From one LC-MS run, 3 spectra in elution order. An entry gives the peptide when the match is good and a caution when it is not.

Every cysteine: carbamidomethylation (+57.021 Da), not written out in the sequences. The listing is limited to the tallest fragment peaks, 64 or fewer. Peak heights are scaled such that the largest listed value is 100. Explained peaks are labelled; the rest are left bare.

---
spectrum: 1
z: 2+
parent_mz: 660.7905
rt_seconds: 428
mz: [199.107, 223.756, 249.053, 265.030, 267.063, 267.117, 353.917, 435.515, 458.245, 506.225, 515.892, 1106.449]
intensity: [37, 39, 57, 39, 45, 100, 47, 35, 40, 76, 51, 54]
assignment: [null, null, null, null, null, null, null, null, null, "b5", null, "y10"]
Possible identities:
#1 TLSGM(ox)CSGHQAR (prob. 0.60)
#2 other (prob. 0.40)

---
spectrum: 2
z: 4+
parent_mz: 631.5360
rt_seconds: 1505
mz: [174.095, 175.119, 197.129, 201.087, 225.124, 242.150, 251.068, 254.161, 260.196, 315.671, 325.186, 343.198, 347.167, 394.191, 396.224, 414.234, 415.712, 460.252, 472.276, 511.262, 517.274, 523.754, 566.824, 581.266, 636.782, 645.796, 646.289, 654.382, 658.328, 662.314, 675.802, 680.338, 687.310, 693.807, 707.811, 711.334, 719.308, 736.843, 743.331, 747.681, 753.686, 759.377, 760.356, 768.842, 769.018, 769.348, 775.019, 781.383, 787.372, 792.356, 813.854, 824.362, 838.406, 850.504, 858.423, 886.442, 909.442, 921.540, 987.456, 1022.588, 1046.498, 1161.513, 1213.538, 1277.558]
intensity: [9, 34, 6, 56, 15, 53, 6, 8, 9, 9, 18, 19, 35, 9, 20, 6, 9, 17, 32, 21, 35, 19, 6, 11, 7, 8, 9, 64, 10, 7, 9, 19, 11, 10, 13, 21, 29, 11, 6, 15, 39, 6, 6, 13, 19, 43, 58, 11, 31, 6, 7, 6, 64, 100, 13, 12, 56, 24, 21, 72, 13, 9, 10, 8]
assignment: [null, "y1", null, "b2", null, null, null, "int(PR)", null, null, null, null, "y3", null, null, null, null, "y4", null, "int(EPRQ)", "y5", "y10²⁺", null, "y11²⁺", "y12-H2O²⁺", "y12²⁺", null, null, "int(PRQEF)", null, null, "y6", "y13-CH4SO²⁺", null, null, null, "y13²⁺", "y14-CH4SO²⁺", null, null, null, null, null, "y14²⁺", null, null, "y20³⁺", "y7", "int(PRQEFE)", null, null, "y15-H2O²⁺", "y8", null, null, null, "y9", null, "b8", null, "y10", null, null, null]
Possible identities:
#1 AEPRQEFEVM(ox)EDHAGTYGLGDR (prob. 0.99)

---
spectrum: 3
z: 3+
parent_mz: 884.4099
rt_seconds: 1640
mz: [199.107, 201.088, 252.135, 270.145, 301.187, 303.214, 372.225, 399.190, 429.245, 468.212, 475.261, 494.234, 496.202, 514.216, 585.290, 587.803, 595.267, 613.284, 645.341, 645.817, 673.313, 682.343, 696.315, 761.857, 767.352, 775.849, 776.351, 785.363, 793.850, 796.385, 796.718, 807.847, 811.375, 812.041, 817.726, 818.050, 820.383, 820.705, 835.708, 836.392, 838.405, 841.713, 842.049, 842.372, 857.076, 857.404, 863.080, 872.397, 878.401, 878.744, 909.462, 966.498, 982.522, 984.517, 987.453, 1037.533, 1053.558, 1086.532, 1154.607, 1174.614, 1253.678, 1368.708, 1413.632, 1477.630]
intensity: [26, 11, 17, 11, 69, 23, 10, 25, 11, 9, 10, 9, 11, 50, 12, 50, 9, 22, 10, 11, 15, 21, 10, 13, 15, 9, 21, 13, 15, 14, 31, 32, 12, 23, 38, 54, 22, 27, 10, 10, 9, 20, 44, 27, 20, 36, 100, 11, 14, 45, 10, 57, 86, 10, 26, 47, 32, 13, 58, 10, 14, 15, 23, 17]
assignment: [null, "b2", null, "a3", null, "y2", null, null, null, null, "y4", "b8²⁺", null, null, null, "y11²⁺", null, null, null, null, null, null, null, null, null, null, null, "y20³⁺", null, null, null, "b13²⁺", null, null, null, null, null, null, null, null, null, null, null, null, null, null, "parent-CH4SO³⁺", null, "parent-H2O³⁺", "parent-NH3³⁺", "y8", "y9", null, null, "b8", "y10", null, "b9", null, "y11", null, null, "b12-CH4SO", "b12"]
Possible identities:
#1 AEPRQEFEVM(ox)EDHAGTYGLGDRK (prob. 0.90)

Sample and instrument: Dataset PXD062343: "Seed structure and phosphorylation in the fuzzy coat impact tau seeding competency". Biological source: Homo sapiens. The study asks how tau filament core structure and phosphorylation of the disordered fuzzy coat affect tau seeding in primary neurons and mice. For the proteomics part, tau was phosphorylated in vitro with single kinases (CK1 delta, GSK3 beta, SAPK4) or a combination of all three. Excised gel bands were analysed by LC-MS/MS to map phosphorylation sites against untreated tau, with one run per treatment. Protein cleavage by trypsin. Recorded with HCD fragmentation (instrument: Orbitrap Exploris 480).